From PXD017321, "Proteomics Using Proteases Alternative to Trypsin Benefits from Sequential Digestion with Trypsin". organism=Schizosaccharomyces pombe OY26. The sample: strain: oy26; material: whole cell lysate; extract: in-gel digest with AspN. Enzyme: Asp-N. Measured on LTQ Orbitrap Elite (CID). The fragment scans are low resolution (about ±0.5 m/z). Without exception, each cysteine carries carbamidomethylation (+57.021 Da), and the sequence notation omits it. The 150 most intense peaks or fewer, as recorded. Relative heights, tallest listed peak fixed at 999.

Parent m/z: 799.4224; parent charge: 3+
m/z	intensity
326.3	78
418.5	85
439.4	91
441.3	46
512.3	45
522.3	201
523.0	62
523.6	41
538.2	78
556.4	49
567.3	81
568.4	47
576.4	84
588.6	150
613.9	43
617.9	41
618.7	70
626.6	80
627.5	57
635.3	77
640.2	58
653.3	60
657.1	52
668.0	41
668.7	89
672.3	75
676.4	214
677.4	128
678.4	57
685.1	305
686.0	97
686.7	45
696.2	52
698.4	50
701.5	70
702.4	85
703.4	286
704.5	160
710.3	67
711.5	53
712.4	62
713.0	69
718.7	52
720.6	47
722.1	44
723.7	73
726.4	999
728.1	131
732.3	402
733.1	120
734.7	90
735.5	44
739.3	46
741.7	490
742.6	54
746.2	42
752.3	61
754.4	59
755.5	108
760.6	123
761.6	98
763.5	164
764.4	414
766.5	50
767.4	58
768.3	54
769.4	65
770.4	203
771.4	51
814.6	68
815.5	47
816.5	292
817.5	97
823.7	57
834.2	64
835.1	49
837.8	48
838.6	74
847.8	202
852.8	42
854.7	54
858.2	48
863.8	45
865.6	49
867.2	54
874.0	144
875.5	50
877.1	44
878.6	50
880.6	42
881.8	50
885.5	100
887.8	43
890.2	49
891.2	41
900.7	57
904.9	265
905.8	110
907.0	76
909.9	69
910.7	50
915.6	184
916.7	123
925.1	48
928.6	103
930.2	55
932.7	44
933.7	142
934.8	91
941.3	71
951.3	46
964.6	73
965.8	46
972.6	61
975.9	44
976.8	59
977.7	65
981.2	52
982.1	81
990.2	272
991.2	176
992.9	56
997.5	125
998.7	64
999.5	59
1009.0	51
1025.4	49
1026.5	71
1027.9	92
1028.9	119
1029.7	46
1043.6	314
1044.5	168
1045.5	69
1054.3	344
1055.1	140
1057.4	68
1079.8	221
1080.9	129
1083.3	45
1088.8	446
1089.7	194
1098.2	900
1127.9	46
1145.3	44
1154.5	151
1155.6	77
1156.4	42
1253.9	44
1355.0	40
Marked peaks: y(4) (418.5), y(6) (588.6), y(7) (703.4), y(8) (816.5), y(9) (915.6), y(10) (1028.9), y(11) (1127.9), b(7) (928.6), b(8) (1043.6), b(8)^2 (522.3), b(11)^2 (685.1), b(12)^2 (741.7), b(14)^2 (847.8), b(15)^2 (904.9), b(16)^2 (933.7), b(17)^2 (990.2), b(18)^2 (1054.3), b(20)^2 (1154.5), b(19)-18^2 (1088.8), b(19)^3 or b(12)-18^2 (732.3), y(7)+i (704.5), y(8)+i (817.5), y(9)+i (916.7), y(10)+i (1029.7), b(8)+i (1044.5)
Possible peptides: {"[Acetyl]-MDKHFINDPEVLVLDGLKSLA": 0.99}
Elemental formula: C108H174N26O33S
Calculated monoisotopic mass: 2395.2457 Da
Precursor mass error: -0.2 ppm
Bonds covered: 12 of 20
Source protein: Dihydroxyacetone kinase 1 (dak1, O13902)
Precursor neutral mass: 2395.245 Da